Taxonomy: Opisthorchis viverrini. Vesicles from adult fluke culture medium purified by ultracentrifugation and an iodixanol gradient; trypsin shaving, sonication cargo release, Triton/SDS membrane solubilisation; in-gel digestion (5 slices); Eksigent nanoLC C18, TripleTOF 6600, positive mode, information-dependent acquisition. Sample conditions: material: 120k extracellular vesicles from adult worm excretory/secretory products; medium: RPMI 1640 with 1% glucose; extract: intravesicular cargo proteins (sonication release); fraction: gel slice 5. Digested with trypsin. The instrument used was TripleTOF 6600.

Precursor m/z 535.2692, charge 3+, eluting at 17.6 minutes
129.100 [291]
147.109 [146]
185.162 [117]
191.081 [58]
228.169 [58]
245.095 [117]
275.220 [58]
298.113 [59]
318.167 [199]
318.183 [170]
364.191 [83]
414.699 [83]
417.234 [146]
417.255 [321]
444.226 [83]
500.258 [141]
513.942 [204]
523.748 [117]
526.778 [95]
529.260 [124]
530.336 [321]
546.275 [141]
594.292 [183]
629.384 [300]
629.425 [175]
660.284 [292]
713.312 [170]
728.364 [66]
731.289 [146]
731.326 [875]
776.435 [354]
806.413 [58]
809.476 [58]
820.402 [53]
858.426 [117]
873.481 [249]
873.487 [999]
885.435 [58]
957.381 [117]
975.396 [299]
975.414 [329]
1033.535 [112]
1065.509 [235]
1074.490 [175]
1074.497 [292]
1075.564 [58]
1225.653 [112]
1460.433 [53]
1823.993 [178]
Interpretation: VKDSDDAPM(ox)VLVGNK (prob. 0.99)
Mods: oxidation on M9
Formula: C67H114N18O25S
Mass error: -4.1 ppm
Explained intensity: 61%
Bond coverage: 9 of 14
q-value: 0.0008
Annotation:
m/z 129.100: y1-H2O
m/z 147.109: y1
m/z 228.169: b2
m/z 245.095: internal-PM(ox)
m/z 318.183: y3
m/z 414.699: b8^2
m/z 417.255: y4
m/z 513.942: parent-CH4SO^3
m/z 529.260: parent-H2O^3
m/z 530.336: y5
m/z 594.292: b11^2
m/z 629.384: y6
m/z 660.284: b6
m/z 713.312: b7-H2O
m/z 731.326: b7
m/z 776.435: y7
m/z 873.487: y8
m/z 957.381: b9-H2O
m/z 975.414: b9
m/z 1074.490: b10